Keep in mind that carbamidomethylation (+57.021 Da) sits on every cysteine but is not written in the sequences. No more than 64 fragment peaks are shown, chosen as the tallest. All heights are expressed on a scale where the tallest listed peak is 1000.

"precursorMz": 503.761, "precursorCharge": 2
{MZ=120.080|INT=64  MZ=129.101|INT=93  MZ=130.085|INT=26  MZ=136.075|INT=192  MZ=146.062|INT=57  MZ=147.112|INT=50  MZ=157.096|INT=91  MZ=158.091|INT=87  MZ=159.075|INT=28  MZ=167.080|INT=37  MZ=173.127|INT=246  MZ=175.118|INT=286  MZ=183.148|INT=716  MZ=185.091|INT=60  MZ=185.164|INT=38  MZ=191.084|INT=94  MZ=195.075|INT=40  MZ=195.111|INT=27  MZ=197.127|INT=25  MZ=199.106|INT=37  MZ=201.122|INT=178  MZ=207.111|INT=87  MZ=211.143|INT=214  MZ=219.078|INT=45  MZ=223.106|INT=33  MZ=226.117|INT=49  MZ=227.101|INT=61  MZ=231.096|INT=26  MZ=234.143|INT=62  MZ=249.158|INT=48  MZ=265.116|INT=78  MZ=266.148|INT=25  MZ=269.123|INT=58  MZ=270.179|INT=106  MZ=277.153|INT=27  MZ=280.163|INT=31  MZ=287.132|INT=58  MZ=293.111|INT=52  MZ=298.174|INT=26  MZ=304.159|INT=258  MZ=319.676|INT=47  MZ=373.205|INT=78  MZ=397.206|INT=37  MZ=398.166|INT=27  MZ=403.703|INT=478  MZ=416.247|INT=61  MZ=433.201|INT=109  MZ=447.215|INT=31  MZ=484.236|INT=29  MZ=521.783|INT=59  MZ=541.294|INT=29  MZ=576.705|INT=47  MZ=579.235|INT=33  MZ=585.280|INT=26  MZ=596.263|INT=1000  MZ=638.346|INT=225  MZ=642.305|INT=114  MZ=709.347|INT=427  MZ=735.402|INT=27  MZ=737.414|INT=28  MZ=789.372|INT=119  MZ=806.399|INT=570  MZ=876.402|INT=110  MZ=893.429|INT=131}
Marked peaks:
ion	m/z
y1 +R	175.118
y2 +E	304.159
y3 +E	433.201
y4 +Y	596.263
y5 +I	709.347
y6 +P	806.399
y6(2+)	403.703
y7 +S	893.429
y7(2+)	447.215
b2 +IS	201.122
b3 +P	298.174
y1-17	158.091
y2-17	287.132
y4-17	579.235
y6-17	789.372
y7-17	876.402
b3-18	280.163
a2	173.127
a3	270.179
int. SP-28	157.096
int. SP-18	167.080
int. PI-28	183.148
int. SP	185.091
int. PI	211.143
int. IY-28	249.158
int. YE-28	265.116
int. IY	277.153
int. YE	293.111
immonium Y	136.075
Peptide matches:
  ISPIYEER | 0.99
Monoisotopic mass: 1005.5131 Da
Bond coverage: 7 of 7
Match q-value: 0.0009
Order taken from the database: none

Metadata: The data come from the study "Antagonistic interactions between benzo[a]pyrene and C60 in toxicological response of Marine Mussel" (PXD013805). The sample under study is from Mytilus galloprovincialis. Marine mussels were exposed for 3 days to benzo[a]pyrene, fullerene (nC60) or mixtures of benzo[a]pyrene with 1 mg/L nC60, against a DMSO vehicle control, to study the interaction of the two contaminants. Label-free shotgun proteomics of digestive gland tissue (3 pooled mussels per replicate) was used alongside DNA damage biomarkers and chemical uptake measurements. Conditions of this sample: material: digestive gland. The protease here was trypsin. MS used: LTQ Orbitrap Velos.